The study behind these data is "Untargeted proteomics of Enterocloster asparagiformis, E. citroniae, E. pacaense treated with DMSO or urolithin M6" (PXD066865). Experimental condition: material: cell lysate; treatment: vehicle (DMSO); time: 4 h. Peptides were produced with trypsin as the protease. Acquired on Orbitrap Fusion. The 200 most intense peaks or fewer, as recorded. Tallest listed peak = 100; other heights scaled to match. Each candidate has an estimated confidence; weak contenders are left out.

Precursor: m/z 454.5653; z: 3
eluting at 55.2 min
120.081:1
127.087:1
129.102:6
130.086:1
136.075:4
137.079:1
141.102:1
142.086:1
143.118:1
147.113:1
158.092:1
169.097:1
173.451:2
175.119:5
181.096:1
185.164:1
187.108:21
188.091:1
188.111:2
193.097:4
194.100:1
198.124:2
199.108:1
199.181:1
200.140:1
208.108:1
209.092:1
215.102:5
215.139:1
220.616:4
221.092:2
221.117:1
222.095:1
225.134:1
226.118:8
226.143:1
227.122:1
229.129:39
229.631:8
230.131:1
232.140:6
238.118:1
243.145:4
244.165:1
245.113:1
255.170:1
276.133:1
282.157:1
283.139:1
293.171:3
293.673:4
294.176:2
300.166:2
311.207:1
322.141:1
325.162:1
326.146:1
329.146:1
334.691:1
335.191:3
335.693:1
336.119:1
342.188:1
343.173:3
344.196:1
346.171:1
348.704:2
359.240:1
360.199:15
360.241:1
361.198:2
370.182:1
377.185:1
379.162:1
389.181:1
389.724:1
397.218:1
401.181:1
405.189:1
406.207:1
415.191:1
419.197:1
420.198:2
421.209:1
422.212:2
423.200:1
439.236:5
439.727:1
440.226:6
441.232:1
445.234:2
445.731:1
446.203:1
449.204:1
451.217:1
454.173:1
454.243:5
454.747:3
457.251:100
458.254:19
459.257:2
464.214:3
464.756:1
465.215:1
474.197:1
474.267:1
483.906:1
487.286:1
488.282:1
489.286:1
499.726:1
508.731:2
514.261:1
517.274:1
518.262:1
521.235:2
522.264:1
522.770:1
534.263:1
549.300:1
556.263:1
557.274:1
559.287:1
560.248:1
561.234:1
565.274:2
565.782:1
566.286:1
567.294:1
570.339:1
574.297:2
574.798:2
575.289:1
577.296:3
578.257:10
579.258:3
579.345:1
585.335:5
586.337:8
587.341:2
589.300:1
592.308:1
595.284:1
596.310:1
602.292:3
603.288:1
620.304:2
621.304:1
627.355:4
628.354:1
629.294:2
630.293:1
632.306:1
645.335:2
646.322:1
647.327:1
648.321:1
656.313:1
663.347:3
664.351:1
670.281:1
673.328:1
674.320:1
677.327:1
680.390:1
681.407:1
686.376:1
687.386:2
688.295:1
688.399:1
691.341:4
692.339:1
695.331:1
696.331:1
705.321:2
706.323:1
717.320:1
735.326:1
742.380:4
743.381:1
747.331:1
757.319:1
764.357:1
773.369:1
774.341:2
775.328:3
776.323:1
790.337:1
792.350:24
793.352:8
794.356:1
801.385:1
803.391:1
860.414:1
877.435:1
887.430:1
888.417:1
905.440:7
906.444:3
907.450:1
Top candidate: DVNKYDGLPQGR, firm, 99%
Matched intensity: 65%
Bond coverage: 9 of 11
Measured neutral mass: 1360.674 Da
What each peak is: [(136.075, "immonium Y"), (137.079, "immonium Y iso1"), (158.092, "y1-NH3"), (175.119, "y1"), (187.108, "a2"), (188.111, "a2 iso1"), (198.124, "PQ-CO internal"), (215.102, "b2"), (220.616, "y4-NH3^2"), (221.117, "y4-NH3^2 iso1"), (226.118, "PQ internal"), (227.122, "PQ internal iso1"), (229.129, "y4^2"), (229.631, "y4^2 iso1"), (230.131, "y4^2 iso2"), (232.140, "y2"), (243.145, "NK internal"), (283.139, "PQG internal"), (329.146, "b3"), (336.119, "YDG internal"), (342.188, "y3-H2O"), (343.173, "y3-NH3"), (360.199, "y3"), (406.207, "NKY internal"), (440.226, "y4-NH3"), (441.232, "y4-NH3 iso1"), (449.204, "YDGL internal"), (457.251, "y4"), (458.254, "y4 iso1"), (459.257, "y4 iso2"), (464.214, "KYDG internal"), (465.215, "KYDG internal iso1"), (517.274, "y9^2"), (521.235, "NKYD internal"), (570.339, "y5"), (574.297, "y10^2"), (574.798, "y10^2 iso1"), (592.308, "a5"), (602.292, "b5-H2O"), (620.304, "b5"), (621.304, "b5 iso1"), (627.355, "y6"), (628.354, "y6 iso1"), (717.320, "b6-H2O"), (735.326, "b6"), (742.380, "y7"), (743.381, "y7 iso1"), (764.357, "a7"), (774.341, "b7-H2O"), (775.328, "b7-NH3"), (792.350, "b7"), (793.352, "b7 iso1"), (794.356, "b7 iso2"), (877.435, "a8"), (887.430, "b8-H2O"), (888.417, "b8-NH3"), (905.440, "b8"), (906.444, "b8 iso1"), (907.450, "b8 iso2")]